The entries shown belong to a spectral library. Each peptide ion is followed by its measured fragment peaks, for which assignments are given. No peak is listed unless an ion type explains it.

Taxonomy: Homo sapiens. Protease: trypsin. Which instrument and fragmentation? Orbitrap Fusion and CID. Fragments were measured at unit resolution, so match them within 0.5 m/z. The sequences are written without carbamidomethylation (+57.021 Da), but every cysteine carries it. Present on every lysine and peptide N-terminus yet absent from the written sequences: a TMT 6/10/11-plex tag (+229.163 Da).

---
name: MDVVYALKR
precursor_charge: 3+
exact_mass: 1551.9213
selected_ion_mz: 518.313
ions:
- [175.08, 12, "y1"]
- [361.25, 6, "b1"]
- [440.50, 6, "y5^2"]
- [476.32, 58, "b2"]
- [477.33, 11, "b2 iso1"]
- [539.56, 100, "y7^2"]
- [575.37, 21, "b3"]
- [576.40, 6, "b3 iso1"]
- [597.08, 16, "y8^2"]
- [628.54, 10, "y3-NH3"]
- [674.44, 38, "b4"]
- [675.58, 18, "b4 iso1"]
- [690.14, 65, "b8^2"]
- [837.51, 9, "b5"]
- [879.62, 10, "y5"]
- [880.61, 5, "y5 iso1"]
- [908.52, 7, "b6"]
Chance of being right: 99%

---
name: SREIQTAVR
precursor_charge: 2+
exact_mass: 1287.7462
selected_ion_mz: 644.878
ions:
- [455.36, 2, "b2-H2O"]
- [508.40, 8, "b7^2"]
- [558.01, 12, "b8^2"]
- [585.34, 2, "b3-NH3"]
- [602.35, 4, "b3"]
- [636.18, 100, "prec-H2O^2"]
- [816.45, 4, "y7"]
- [1015.54, 2, "b7"]
- [1016.55, 2, "b7 iso1"]
- [1086.63, 4, "a8"]
- [1114.61, 10, "b8"]
- [1115.58, 7, "b8 iso1"]
Chance of being right: 95%